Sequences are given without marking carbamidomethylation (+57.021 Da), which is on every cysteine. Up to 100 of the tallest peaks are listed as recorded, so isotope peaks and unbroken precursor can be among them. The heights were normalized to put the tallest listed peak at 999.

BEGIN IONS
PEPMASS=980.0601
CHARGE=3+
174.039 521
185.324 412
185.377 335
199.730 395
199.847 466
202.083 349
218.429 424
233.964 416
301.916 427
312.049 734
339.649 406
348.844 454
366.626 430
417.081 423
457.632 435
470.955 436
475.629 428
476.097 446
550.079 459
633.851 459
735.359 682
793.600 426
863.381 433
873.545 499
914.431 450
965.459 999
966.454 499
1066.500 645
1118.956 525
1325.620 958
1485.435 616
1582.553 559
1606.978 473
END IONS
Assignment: none found
Measured neutral mass: 2937.158 Da

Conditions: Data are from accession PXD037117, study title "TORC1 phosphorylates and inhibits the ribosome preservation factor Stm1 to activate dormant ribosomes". Species in the dataset: Saccharomyces cerevisiae and Homo sapiens. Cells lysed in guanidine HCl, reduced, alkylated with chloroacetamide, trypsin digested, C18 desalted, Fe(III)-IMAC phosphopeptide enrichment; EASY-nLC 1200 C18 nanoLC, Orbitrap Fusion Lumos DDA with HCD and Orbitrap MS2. Data acquired on Orbitrap Fusion Lumos.